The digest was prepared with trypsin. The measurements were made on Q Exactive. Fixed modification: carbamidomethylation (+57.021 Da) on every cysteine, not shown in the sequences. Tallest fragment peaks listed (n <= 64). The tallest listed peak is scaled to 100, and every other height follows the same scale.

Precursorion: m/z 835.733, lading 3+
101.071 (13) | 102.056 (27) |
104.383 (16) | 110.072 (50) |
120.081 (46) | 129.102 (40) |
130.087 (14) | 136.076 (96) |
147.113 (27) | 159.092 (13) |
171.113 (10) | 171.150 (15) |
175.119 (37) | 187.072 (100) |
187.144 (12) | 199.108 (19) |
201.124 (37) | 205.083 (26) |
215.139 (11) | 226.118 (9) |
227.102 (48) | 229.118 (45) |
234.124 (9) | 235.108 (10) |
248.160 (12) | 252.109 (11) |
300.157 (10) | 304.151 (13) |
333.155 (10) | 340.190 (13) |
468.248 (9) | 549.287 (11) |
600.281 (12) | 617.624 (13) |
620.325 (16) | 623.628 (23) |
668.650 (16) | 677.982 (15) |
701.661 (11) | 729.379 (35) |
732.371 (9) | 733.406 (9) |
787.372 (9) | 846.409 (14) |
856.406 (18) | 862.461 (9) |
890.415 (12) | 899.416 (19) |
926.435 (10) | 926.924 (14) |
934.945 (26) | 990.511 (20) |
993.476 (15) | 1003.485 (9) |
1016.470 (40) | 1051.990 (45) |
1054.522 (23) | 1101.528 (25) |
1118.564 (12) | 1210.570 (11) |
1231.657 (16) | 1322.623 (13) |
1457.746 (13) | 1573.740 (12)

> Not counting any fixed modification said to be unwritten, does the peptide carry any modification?
No, there is none to report.

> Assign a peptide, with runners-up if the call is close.
1) FRVEAENFESIHNHSAYAVVEG	0.98

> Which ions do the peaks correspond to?
imm E (102.056), imm H (110.072), imm F (120.081), imm Y (136.076), int. AV (171.113), y2-H2O+ (187.072), int. SI (201.124), y2+ (205.083), int. VE (229.118), int. AY (235.108), int. HN (252.109), int. VEA (300.157), y3+ (304.151), b6+ (732.371), b13++ (787.372), b7+ (846.409), b15-H2O++ (890.415), b15++ (899.416), b16-NH3++ (926.435), b16++ (934.945), b8+ (993.476), b17++ (1016.470), b18++ (1051.990), b19++ (1101.528), b11+ (1322.623), b13+ (1573.740)

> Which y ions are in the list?
y2 and y3.